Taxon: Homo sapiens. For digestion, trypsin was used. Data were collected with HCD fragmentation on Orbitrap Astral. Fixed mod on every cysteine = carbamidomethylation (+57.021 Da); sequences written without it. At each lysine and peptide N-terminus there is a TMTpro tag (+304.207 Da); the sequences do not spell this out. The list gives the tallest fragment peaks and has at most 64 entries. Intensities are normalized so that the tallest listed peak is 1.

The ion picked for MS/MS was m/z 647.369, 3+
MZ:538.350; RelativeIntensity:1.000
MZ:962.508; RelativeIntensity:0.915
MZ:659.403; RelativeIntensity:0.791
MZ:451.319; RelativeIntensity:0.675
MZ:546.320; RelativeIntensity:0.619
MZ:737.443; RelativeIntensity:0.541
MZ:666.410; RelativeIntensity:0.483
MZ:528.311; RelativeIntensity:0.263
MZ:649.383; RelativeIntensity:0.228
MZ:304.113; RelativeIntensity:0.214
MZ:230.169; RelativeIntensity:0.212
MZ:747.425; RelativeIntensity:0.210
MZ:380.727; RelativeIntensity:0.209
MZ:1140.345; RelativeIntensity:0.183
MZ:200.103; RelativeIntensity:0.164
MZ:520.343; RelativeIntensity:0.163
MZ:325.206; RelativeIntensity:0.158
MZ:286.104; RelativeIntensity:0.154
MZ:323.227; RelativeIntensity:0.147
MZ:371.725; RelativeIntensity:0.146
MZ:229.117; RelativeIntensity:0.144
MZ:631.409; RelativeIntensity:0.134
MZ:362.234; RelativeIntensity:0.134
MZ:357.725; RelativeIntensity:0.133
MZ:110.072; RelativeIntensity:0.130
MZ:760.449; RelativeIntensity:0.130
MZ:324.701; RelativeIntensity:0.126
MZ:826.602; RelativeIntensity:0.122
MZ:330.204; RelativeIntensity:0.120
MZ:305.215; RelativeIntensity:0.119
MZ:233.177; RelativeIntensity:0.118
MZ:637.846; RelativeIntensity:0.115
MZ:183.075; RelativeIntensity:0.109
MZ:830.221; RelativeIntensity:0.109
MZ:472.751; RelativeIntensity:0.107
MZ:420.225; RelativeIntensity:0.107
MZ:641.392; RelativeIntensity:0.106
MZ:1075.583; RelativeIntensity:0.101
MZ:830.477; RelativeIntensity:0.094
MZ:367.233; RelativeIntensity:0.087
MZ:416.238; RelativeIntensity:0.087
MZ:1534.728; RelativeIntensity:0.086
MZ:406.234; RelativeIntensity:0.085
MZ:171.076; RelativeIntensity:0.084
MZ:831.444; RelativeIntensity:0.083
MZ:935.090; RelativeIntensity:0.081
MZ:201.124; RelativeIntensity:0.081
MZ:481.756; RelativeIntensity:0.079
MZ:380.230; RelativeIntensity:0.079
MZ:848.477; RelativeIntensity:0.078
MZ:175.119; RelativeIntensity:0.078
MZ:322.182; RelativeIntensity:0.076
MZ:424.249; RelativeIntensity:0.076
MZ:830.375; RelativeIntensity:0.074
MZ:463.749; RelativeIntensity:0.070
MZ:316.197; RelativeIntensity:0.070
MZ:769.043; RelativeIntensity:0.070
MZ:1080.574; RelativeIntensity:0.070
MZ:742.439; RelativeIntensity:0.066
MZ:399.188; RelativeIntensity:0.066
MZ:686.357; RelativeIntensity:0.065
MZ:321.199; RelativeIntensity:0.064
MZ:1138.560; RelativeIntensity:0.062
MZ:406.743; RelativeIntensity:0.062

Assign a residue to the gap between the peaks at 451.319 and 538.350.
Delta = 87.031; match: serine (S) (residue mass 87.032).

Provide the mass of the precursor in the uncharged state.
It is 1939.085 Da, since (m/z − 1.00728) × 3 gives that value.

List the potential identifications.
#1 GPSLTSDLQAQSK, 99%

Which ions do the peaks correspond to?
- y(2), 538.350
- b(7), 962.508
- b(4), 659.403
- y(1), 451.319
- b(3), 546.320
- y(4), 737.443
- y(3), 666.410
- b(3)-H2O, 528.311
- y(3)-NH3, 649.383
- int TSD, 304.113
- int QA, 200.103
- y(2)-H2O, 520.343
- int TSD-H2O, 286.104
- int DL, 229.117
- a(4), 631.409
- b(1), 362.234
- b(5), 760.449
- y(3)-H2O++, 324.701
- intact tag, 305.215
- b(4)-H2O, 641.392
- b(8), 1075.583
- int SL, 201.124
- y(5)-NH3, 848.477
- y(5)-H2O++, 424.249
- b(5)-H2O, 742.439

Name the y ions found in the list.
y1, y2, y3 and y4.

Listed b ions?
b1, b3, b4, b5, b7 and b8.